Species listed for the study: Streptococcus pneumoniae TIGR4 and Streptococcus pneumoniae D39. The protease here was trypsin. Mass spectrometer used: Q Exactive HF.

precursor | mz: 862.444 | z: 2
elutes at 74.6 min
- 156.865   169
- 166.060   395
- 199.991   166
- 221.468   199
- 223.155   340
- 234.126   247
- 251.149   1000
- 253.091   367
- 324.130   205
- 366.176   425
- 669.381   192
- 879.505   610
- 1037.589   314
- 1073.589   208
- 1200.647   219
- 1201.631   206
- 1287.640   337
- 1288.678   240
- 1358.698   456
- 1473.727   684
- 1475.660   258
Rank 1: IHDASYSAPIFVTFR
Confidence: 0.90
Modifications: none | Elemental formula: C81H118N20O22 | Theoretical neutral mass: 1722.8730 Da | Backbone bonds with an ion: 6 of 14 | Species: Streptococcus pneumoniae | Observed mass: 1722.873 Da
What each peak is: [(223.155, "a2"), (251.149, "b2"), (253.091, "internal HD"), (324.130, "internal HDA"), (366.176, "b3"), (669.381, "y5"), (879.505, "y7"), (1037.589, "y9"), (1200.647, "y10"), (1358.698, "y12"), (1473.727, "y13")]